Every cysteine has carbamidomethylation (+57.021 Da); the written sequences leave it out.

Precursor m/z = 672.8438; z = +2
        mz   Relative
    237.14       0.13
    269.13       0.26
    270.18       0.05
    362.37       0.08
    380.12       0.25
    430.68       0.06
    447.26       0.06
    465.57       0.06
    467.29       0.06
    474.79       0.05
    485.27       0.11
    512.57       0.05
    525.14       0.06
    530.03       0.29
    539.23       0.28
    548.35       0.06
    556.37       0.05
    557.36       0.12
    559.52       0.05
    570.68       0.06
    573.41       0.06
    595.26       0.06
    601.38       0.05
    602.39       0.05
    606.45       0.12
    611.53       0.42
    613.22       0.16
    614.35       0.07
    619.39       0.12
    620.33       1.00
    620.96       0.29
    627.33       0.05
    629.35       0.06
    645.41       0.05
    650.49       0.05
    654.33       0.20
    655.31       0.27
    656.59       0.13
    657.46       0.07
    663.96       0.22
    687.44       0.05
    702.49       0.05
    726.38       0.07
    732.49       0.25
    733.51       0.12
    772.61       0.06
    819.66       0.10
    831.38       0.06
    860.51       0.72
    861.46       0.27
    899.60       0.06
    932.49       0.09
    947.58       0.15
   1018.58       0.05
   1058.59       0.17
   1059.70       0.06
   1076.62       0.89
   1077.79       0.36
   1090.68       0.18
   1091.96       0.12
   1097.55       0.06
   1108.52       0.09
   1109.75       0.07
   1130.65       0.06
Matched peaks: 269.13: y2 +YS | 485.27: y4 +SE | 613.22: y5 +Q | 726.38: y6 +L | 1108.52: y10 | 237.14: b2 +VH | 447.26: b4 +PI | 548.35: b5 +T | 619.39: b6 +A | 732.49: b7 +L | 860.51: b8 +Q | 947.58: b9 +S | 1076.62: b10 +E | 620.33: b11++ +Y | 380.12: y3-H2O | 467.29: y4-H2O | 595.26: y5-H2O | 601.38: b6-H2O | 1058.59: b10-H2O | 611.53: b11-H2O++ | 663.96: p-H2O++ | 614.35: y5 M+1 | 733.51: b7 M+1 | 861.46: b8 M+1 | 1077.79: b10 M+1
Proposed peptide: VHPITALQSEYS (prob. 99%)
Molecular formula: C60H93N15O20; Precursor mass error: +0.7 ppm; Protein match: Oxidoreductase, aldo/keto reductase family (MXAN_0303, Q1DFJ0); Location: 168-179

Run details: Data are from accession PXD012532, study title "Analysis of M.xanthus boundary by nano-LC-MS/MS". Species: Myxococcus xanthus DK 1622. Proteomics of Myxococcus xanthus colony boundaries formed between wild-type DK1622 and the incompatible immunity mutant ΔMXAN_0049 on agar plates. Cells from the boundary zone are compared with cells from non-boundary interaction zones (DK1622 against DK1622 and ΔMXAN_0049 against ΔMXAN_0049), with three biological replicates each. Enzyme used for proteolysis: trypsin. The instrument was LTQ Orbitrap Velos, and the fragmentation method was CID. The fragment scans are low resolution (about ±0.5 m/z).